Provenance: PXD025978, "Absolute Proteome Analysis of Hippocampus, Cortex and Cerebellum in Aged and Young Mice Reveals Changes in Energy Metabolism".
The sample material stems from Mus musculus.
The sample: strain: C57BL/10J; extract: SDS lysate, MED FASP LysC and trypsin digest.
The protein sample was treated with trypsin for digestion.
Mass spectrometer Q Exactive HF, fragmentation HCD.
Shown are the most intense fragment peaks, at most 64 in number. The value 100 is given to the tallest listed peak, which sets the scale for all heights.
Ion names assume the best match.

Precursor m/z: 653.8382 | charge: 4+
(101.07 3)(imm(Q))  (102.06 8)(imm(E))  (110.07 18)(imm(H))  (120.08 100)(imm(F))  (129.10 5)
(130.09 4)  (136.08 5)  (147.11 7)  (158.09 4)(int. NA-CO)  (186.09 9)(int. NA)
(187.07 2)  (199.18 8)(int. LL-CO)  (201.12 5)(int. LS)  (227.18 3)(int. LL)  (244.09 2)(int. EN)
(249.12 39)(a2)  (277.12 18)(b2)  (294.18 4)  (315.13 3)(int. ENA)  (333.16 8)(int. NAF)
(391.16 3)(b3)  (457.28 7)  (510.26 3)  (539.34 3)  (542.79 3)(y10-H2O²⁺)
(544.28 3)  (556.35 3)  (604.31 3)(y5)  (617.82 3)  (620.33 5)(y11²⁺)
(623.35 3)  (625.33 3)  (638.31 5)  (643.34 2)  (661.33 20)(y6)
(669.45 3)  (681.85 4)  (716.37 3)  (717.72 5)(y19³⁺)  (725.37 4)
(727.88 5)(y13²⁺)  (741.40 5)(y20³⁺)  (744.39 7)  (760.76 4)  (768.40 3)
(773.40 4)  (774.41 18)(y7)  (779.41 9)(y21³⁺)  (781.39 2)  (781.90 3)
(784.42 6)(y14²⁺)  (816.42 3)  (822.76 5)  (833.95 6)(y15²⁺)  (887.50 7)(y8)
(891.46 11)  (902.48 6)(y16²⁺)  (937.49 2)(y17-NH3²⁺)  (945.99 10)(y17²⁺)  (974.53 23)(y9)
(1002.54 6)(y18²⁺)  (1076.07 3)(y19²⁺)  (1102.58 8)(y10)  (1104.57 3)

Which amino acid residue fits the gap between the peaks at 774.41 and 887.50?
The spacing comes out at 113.09. That corresponds to leucine or isoleucine (L/I), residue mass 113.08.

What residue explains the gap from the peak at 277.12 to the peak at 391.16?
The two peaks differ by 114.04; this matches asparagine (N), residue mass 114.04.

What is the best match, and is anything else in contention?
#1 FENAFLSHVISQHQSLLGNIRSD	0.99